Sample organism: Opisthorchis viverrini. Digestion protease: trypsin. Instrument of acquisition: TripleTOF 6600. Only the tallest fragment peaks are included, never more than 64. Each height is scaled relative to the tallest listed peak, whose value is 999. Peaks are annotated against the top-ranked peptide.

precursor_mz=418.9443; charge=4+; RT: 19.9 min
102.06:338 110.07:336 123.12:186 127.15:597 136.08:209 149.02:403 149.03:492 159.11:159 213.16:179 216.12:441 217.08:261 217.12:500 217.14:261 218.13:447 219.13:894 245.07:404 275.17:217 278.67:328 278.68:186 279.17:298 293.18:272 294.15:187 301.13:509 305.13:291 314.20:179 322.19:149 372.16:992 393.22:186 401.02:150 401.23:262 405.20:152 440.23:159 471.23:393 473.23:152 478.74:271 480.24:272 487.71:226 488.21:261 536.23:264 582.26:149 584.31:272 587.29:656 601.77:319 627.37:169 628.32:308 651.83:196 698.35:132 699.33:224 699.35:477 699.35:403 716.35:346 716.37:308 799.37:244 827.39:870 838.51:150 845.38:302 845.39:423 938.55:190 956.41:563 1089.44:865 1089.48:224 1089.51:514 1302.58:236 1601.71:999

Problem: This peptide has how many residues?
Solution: The peptide has 14 residues.

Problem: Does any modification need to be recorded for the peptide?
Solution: Negative.

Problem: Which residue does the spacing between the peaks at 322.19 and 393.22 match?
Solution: A difference of 71.03 is observed; it matches alanine (A), residue mass 71.04.

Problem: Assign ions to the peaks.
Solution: imm(H) (110.07), imm(Y) (136.08), y5++ (294.15), y2 (322.19), b3 (372.16), y3 (393.22), b4 (471.23), y8++ (487.71), y9-H2O++ (536.23), b5 (584.31), y5 (587.29), y10++ (601.77), y6-H2O (698.35), y6-NH3 (699.33), b6 (699.35), y6 (716.35), y7-H2O (827.39), y7 (845.39), y8-H2O (956.41), y9 (1089.48), y13 (1601.71)

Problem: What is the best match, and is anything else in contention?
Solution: AYHVLDEEEGHAFR - 99%